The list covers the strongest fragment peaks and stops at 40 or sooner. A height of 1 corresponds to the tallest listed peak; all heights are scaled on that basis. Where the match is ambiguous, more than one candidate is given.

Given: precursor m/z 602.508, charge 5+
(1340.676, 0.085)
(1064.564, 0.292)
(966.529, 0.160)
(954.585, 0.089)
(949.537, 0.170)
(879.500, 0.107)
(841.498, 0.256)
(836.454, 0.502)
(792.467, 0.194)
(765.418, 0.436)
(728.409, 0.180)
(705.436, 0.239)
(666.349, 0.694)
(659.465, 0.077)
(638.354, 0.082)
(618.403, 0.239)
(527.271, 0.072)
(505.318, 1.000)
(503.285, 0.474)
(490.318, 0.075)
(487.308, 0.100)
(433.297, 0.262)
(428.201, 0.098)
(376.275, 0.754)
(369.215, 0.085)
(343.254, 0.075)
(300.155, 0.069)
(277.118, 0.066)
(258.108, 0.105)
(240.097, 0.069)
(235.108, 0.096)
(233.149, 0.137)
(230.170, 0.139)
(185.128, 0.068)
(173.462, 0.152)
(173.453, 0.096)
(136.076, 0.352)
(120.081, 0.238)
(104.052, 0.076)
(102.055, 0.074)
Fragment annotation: y(1) = 376.275, y(2) = 505.318, y(3) = 618.403, y(4) = 705.436, y(5) = 792.467, y(6) = 879.500, y(7) = 966.529, b(1) = 343.254, b(2) = 503.285, b(3) = 666.349, b(4) = 765.418, b(5) = 836.454, b(6) = 949.537, b(7) = 1064.564, b(9) = 1340.676, y(2)-H2O = 487.308, a(3) = 638.354, internal AL = 185.128, internal EQ-H2O = 240.097, internal EQ = 258.108, internal FE = 277.118, internal ALD = 300.155, imm. E = 102.055, imm. M = 104.052, imm. F = 120.081, imm. Y = 136.076, tag ion = 230.170
Top hit: [TMT6plex]-LC[Carbamidomethyl]YVALDFEQEMATAASSSSLEK[TMT6plex], probability 0.99
Mods: a TMT 6/10/11-plex tag on the N-terminus, carbamidomethylation on C2 and a TMT 6/10/11-plex tag on K23
Elemental formula: C125[13C]8H212N28[15N]2O44S2
Share of listed intensity explained: 80%
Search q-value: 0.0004

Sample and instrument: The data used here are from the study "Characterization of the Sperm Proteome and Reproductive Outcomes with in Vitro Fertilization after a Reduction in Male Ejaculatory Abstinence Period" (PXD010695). The material is from Homo sapiens. Sample conditions: material: sperm from semen; clinical group: normal. The enzyme used for digestion was trypsin. The spectra come from Orbitrap Fusion, and fragmentation was by HCD.